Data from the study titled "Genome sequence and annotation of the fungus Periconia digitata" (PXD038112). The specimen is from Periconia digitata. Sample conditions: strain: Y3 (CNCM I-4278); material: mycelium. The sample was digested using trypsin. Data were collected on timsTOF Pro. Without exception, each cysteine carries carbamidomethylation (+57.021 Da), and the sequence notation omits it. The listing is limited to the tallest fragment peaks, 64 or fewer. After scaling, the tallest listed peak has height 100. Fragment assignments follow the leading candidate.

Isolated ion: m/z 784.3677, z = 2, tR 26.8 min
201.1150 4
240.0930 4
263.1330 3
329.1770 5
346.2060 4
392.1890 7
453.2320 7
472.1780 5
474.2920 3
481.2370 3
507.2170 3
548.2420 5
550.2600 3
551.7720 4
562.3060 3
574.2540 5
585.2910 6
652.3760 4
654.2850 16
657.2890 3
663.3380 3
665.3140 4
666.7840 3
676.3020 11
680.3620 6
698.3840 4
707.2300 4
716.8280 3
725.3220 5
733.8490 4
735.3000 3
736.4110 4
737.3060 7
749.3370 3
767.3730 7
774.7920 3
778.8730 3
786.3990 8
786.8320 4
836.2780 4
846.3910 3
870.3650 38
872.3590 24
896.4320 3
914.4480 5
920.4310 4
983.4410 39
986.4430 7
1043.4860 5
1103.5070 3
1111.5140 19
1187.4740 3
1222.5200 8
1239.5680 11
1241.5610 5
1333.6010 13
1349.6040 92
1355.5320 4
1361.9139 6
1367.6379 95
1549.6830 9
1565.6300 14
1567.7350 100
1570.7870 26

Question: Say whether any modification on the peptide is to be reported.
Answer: None.

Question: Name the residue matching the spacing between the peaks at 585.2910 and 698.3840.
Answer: The gap amounts to 113.0930; the matching residue is leucine or isoleucine (L/I) at residue mass 113.0841.

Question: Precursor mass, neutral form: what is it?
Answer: Evaluating 2 × (m/z − 1.00728) gives 1566.721 Da.

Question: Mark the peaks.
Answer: 392.19 is y3, 507.22 is y4, 654.29 is y5, 870.37 is y7, 983.44 is y8, 1111.51 is y9, 1239.57 is y10, 1367.64 is y11, 733.85 is y12^2, 329.18 is b3, 585.29 is b5, 698.38 is b6, 914.45 is b8, 1222.52 is y10-NH3, 1349.60 is y11-H2O, 725.32 is y12-NH3^2, 680.36 is b6-H2O, 896.43 is b8-H2O, 1043.49 is b9-H2O, 1567.74 is precursor

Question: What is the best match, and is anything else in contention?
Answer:
  TVQQQISEFDNMK	0.99

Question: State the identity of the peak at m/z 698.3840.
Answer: The signal at m/z 698.3840 is annotated b6: the first 6 residues (TVQQQI), charge 1+.

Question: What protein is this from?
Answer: Kinesin-like protein (PDIGIT_LOCUS3882, A0A9W4U9I1), residues 740 to 752.

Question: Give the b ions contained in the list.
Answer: b3, b5, b6 and b8.

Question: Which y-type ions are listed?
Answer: y3, y4, y5, y7, y8, y9, y10, y11 and y12.